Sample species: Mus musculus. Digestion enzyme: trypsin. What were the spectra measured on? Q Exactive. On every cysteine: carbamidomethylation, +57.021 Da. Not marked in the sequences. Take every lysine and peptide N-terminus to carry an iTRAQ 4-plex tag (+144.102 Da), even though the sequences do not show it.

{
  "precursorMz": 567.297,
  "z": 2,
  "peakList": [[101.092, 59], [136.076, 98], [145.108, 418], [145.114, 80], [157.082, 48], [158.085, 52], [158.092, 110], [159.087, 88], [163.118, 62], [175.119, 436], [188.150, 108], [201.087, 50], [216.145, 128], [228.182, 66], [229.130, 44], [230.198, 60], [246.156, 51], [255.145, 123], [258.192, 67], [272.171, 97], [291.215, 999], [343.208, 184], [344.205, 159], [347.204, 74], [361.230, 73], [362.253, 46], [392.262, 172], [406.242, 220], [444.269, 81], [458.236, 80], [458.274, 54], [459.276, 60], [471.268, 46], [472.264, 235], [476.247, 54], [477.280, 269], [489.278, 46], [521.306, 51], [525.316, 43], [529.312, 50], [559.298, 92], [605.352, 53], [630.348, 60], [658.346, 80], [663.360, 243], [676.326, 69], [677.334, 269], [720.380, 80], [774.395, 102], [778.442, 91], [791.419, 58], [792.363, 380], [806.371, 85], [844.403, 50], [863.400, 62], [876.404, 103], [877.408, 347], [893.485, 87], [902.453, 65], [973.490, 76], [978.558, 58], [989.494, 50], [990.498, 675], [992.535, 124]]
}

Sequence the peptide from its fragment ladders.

Precursor (2+) at m/z 567.297: neutral mass 1132.579 Da.

Series: y; read from: C-terminus; start: water plus a proton (19.018):
y1 175.119: +156.101 = R
y2 246.156: +71.037 = A
y3 347.204: +101.048 = T
y4 476.247: +129.043 = E
y6 676.326: +200.079 = a gap that could be A + E
y8 876.404: +200.078 = a gap that could be A + E
What remains between the final y ion and the whole peptide (MH+)? 257.18 = L/I with the terminal +144.10

In the b series, reading runs from the N-terminus and begins at a proton (1.007):
b1 258.192: +257.185 = L/I with the terminal +144.10
b3 458.274: +200.082 = a gap that could be A + E
b4 529.312: +71.038 = A
b5 658.346: +129.034 = E

These singly charged ions give only part of the sequence: L[200.082]AEETAR. Read L as L or I.

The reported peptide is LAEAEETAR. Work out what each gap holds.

AE accounts for the 200.082 gap (calc. 200.080).
The whole peptide comes to 1132.585 Da, against 1132.579 measured.

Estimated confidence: 99%
Peak labels: cleaved tag (145.108), y1-NH3 (158.092), y1 (175.119), y2-NH3 (229.130), a1 (230.198), y2 (246.156), b1 (258.192), y3 (347.204), y4-H2O (458.236), b3 (458.274), y4 (476.247), b4 (529.312), b5 (658.346), y6 (676.326), y8 (876.404)